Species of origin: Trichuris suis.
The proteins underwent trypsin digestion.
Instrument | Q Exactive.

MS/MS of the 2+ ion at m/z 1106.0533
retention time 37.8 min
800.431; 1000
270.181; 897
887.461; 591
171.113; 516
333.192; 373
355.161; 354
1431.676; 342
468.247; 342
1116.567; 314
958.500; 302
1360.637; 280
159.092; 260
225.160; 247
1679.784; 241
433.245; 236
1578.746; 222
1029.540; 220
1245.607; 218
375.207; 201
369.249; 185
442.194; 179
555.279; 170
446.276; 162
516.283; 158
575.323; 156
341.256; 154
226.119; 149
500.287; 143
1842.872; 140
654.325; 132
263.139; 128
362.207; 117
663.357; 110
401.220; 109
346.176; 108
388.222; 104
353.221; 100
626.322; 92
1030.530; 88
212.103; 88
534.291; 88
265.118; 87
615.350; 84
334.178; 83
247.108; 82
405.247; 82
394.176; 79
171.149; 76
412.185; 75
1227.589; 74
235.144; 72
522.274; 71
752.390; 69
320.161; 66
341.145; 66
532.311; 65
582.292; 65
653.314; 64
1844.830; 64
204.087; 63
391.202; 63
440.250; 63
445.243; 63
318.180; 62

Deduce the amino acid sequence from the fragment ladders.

Precursor m/z = 1106.0533, charge = 2+, neutral mass = 2210.092 Da.

y series read C-terminus first; origin at water plus a proton (19.018):
y2 333.192: +314.174 = a mass that would fit K + W
y3 446.276: +113.084 = L/I
y4 575.323: +129.047 = E
y6 800.431: +225.108 = a mass that would fit P + Q
y7 887.461: +87.030 = S
y8 958.500: +71.039 = A
y9 1029.540: +71.040 = A
y10 1116.567: +87.027 = S
y11 1245.607: +129.040 = E
y12 1360.637: +115.030 = D
y13 1431.676: +71.039 = A
y14 1578.746: +147.070 = F
y15 1679.784: +101.038 = T
From: last y ion; to: whole peptide (MH+); difference: 531.32 = residues left unassigned

Reading the b ions from the N-terminus, with a proton (1.007) as the start:
b2 171.113: +170.106 = a mass that would fit A + V, or G + L/I
b3 270.181: +99.068 = V
b4 369.249: +99.068 = V
b5 532.311: +163.062 = Y

These steps get as far as [170.106]VVYTFADESAAS[225.108]EL[314.174], leaving the gaps open. Read L as L or I.

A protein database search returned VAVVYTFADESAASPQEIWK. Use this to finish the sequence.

170.106 = VA (calculated 170.106)
225.108 = PQ (calculated 225.111)
314.174 = WK (calculated 314.174)
Its calculated mass is 2210.090 Da, and the precursor gives 2210.092.

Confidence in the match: near certain
Fragment assignments: y2+ = 333.192 | y3+ = 446.276 | y4+ = 575.323 | y6+ = 800.431 | y7+ = 887.461 | y8+ = 958.500 | y9+ = 1029.540 | y10+ = 1116.567 | y11+ = 1245.607 | y12+ = 1360.637 | y13+ = 1431.676 | y14+ = 1578.746 | y15+ = 1679.784 | b2+ = 171.113 | b3+ = 270.181 | b4+ = 369.249 | b5+ = 532.311 | b6-H2O+ = 615.350 | a4+ = 341.256 | PQ internal = 226.119 | VY-CO internal = 235.144 | YT-H2O internal = 247.108 | VY internal = 263.139 | YT internal = 265.118 | TFA internal = 320.161 | PQE internal = 355.161 | VVY internal = 362.207 | YTF-H2O internal = 394.176 | YTF internal = 412.185 | AVVY internal = 433.245 | SPQE internal = 442.194 | PQEI internal = 468.247 | PQEIW internal = 654.325 | Imm-W = 159.092